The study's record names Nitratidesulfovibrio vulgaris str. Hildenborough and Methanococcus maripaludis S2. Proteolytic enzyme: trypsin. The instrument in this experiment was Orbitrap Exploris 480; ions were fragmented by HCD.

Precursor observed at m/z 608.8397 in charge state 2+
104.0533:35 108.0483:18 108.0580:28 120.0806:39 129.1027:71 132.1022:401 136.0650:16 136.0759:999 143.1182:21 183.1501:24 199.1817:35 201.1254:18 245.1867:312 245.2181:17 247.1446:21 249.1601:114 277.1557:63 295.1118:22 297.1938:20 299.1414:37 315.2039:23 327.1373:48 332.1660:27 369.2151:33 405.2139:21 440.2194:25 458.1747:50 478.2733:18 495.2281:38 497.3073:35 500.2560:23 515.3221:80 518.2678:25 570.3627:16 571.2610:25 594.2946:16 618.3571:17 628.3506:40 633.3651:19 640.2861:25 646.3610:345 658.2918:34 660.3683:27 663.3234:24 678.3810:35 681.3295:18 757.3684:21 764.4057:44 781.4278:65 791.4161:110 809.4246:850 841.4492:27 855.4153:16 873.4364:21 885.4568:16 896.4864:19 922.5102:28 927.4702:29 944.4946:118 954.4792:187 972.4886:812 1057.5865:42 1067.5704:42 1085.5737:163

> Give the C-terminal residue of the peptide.
Residue: leucine or isoleucine (L/I).

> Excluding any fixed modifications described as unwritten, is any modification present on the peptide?
No, none to report.

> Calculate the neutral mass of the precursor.
Result 1215.665 Da; calc: (m/z − 1.00728) × 2.

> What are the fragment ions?
m/z 104.0533: Imm-M
m/z 132.1022: y1
m/z 136.0759: Imm-Y
m/z 201.1254: int SL
m/z 245.1867: y2
m/z 249.1601: b5-H2O²⁺
m/z 277.1557: int YL
m/z 295.1118: int MY
m/z 297.1938: b3-H2O
m/z 299.1414: int YY-CO
m/z 315.2039: b3
m/z 327.1373: int YY
m/z 332.1660: int SLM
m/z 405.2139: b7²⁺
m/z 440.2194: int YYL
m/z 458.1747: int MYY
m/z 495.2281: int SLMY
m/z 497.3073: b5-H2O
m/z 515.3221: b5
m/z 571.2610: int LMYY
m/z 628.3506: b6-H2O
m/z 646.3610: b6
m/z 781.4278: a7
m/z 791.4161: b7-H2O
m/z 809.4246: b7
m/z 944.4946: a8
m/z 954.4792: b8-H2O
m/z 972.4886: b8
m/z 1067.5704: b9-H2O
m/z 1085.5737: b9

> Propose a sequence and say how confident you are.
KSVSLMYYLI
Match confidence: 99%

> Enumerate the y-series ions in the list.
y1 and y2.

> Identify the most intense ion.
For m/z 136.0759, the assignment is Imm-Y: the immonium ion of tyrosine.

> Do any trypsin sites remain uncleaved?
Missed cleavages: 1; C-terminal to K1.

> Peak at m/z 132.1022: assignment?
m/z 132.1022 is y1: the last residue (I), charge 1+.